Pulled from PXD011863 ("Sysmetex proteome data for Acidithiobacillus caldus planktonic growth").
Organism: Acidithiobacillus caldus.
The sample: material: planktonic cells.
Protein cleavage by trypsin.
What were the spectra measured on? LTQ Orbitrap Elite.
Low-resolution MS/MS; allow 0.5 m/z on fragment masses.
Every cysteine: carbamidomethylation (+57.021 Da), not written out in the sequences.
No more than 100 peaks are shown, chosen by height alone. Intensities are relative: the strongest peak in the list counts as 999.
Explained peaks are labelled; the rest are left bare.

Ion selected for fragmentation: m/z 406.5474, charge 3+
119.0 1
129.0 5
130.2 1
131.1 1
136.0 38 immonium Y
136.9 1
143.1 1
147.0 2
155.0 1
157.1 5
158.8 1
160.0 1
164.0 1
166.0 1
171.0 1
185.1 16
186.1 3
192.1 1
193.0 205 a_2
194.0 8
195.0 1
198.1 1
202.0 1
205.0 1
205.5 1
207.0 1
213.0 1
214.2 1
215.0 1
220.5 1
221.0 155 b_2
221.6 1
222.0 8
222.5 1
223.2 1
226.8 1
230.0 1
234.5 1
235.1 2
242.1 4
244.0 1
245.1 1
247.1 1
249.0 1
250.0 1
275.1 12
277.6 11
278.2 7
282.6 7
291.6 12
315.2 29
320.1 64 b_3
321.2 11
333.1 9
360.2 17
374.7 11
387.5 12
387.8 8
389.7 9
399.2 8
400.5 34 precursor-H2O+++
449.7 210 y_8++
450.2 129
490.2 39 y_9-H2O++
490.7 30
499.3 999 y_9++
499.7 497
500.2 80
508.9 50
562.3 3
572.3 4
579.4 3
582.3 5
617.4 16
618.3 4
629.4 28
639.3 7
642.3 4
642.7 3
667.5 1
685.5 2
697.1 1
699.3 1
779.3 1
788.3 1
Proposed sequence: GYVTQSNALHK
Match probability: 0.90
Modified residues: none; Theoretical neutral mass: 1216.6200 Da; Precursor error: +0.3 ppm; Share of listed intensity explained: 61%; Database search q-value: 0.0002; Neutral mass: 1216.620 Da; Order not shown by the fragments: G1-Y2, T4-K11